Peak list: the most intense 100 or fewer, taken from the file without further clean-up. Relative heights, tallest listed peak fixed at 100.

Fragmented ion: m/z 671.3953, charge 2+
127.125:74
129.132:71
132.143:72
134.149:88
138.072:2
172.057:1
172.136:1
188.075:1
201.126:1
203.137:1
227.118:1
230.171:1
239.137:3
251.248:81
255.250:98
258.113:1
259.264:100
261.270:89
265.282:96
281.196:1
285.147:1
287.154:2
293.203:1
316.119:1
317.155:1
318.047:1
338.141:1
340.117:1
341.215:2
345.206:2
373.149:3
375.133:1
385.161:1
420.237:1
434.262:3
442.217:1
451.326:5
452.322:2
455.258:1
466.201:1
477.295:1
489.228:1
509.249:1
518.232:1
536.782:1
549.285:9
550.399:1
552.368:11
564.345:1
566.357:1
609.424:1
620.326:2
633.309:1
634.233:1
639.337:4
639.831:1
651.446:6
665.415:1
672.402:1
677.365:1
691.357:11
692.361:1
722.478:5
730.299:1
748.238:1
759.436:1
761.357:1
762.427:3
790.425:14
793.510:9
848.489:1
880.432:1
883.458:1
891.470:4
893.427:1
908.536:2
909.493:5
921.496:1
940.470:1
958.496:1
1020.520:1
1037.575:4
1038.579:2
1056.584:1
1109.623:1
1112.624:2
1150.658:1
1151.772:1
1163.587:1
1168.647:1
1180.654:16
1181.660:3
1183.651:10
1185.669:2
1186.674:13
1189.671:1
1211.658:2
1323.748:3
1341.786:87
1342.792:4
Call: [TMTpro]-EDAAVTK[TMTpro]
Confidence: 0.90
Also possible: none
Elemental formula: C46[13C]14H102N10[15N]4O19; Bonds covered: 6 of 6; Measured neutral mass: 1340.776 Da
What each peak is: 127.125 tag reporter, 129.132 tag reporter, 132.143 tag reporter, 134.149 tag reporter, 434.262 b1, 451.326 y1, 549.285 b2, 552.368 y2, 620.326 b3, 651.446 y3, 691.357 b4, 692.361 b4 M+1, 722.478 y4, 790.425 b5, 793.510 y5, 891.470 b6, 908.536 y6, 1341.786 p, 1342.792 p M+1

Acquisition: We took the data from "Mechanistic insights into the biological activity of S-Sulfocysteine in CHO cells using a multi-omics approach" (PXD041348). The analysed material came from Cricetulus griseus. Experimental condition: run type: fraction series; strain: CHO-K1 GS; material: cells; extract: tryptic peptides, high pH reversed-phase fraction; fraction: fraction 1. Cleaved with trypsin. Data were collected on timsTOF Pro.